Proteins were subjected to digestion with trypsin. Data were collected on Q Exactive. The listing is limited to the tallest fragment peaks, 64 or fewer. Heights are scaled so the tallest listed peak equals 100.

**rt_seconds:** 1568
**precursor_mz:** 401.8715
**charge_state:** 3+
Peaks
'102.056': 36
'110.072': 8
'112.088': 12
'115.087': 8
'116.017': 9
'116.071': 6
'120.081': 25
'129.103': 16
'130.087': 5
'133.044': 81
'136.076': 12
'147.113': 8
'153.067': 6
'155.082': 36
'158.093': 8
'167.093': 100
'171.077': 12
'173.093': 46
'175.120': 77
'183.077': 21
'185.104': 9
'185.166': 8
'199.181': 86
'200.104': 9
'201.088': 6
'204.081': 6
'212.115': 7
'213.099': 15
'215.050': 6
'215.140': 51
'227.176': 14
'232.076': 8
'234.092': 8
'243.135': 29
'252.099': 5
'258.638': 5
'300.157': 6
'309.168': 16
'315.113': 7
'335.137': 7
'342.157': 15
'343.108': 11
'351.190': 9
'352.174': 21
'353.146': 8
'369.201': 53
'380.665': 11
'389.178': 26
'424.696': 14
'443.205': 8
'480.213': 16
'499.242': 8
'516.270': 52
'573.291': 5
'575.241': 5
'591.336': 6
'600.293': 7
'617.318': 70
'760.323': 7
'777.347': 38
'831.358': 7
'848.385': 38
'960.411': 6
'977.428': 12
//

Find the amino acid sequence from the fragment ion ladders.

Converting the precursor at m/z 401.8715 (3+) to neutral mass gives 1202.593 Da.

For the y series, read from the C-terminus and start from water plus a proton (19.018):
y1 175.120: +156.102 = R
y2 369.201: +194.081 = H(+57.02)
y3 516.270: +147.069 = F
y4 617.318: +101.048 = T
y5 777.347: +160.029 = C(+57.02)
y6 848.385: +71.038 = A
y7 977.428: +129.043 = E
Remaining mass between the last y ion and MH+: 226.17 = a gap consistent with L/I + L/I

That gives (226.17 Da)EAC[+57.0215]TFH[+57.0215]R; these steps do not settle the rest.

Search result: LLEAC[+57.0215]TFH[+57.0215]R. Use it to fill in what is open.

LL accounts for the 226.17 gap (calc. 226.168).
The peptide's calculated mass is 1202.587 Da.

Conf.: 90%
Explained peaks: y1 175.120, y2 369.201, y2(2+) 185.104, y3 516.270, y3(2+) 258.638, y4 617.318, y5 777.347, y5(2+) 389.178, y6 848.385, y6(2+) 424.696, y7 977.428, b2 227.176, y1-NH3 158.093, y2-H2O 351.190, y2-NH3 352.174, y3-NH3 499.242, y4-NH3 600.293, y4-H2O(2+) 300.157, y5-NH3 760.323, y5-NH3(2+) 380.665, y6-NH3 831.358, y7-NH3 960.411, y7-H2O(2+) 480.213, a2 199.181, internal-EA-CO 173.093, internal-EA-H2O 183.077, internal-EA 201.088, internal-AC[+57.0215]-CO 204.081, internal-LE-CO 215.140, internal-AC[+57.0215] 232.076, internal-LE 243.135, internal-FH[+57.0215] 342.157, internal-TFH[+57.0215] 443.205, E immonium 102.056, H immonium 110.072, R-NH3 immonium 112.088, F immonium 120.081, C(cam) immonium 133.044